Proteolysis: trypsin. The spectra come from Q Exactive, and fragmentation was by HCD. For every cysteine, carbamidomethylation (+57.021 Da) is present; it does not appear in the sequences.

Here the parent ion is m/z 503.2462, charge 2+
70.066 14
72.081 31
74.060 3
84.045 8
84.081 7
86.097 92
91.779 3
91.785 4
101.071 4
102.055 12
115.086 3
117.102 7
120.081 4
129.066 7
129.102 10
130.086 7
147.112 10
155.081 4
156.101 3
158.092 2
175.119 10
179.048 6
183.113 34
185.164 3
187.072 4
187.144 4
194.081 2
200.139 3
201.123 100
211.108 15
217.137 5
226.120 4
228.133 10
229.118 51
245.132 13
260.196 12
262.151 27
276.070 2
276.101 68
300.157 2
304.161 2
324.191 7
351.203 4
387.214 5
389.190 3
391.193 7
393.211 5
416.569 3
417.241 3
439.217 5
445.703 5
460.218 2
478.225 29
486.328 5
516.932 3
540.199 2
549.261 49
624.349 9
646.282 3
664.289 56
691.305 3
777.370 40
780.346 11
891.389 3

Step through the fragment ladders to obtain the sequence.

The precursor has m/z 503.2462 and charge 2+, which gives a neutral mass of 1004.478 Da.

Reading from the C-terminal end, the y series starts at water plus a proton (19.018):
y1 175.119: +156.101 = R
y2 262.151: +87.032 = S
y3 391.193: +129.042 = E
y4 478.225: +87.032 = S
y5 549.261: +71.036 = A
y6 664.289: +115.028 = D
y7 777.370: +113.081 = L/I
From the last y ion up to MH+: 228.12 = a gap (could be D + L/I, or E + V, in either order)

Together the steps give [228.12 Da]LDASESR, with each open stretch written as its mass. Each L may be isoleucine.

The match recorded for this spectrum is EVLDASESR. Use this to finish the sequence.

228.12 Da is EV, whose residues add up to 228.111.
Calculated mass 1004.477 Da; observed 1004.478 Da.

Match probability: 99%
Marked peaks:
| m/z | ion |
|---|---|
| 201.123 | a(2) |
| 86.097 | imm L/I |
| 664.289 | y(6) |
| 229.118 | b(2) |
| 549.261 | y(5) |
| 777.370 | y(7) |
| 72.081 | imm V |
| 478.225 | y(4) |
| 262.151 | y(2) |
| 211.108 | b(2)-H2O |
| 102.055 | a(1) |
| 175.119 | y(1) |
| 84.045 | imm E-H2O |
| 391.193 | y(3) |
| 324.191 | b(3)-H2O |
| 439.217 | b(4)-H2O |
| 187.072 | internal DA |
| 646.282 | y(6)-H2O |
| 389.190 | y(7)^2 |
| 158.092 | y(1)-NH3 |
| 460.218 | y(4)-H2O |
| 300.157 | internal LDA |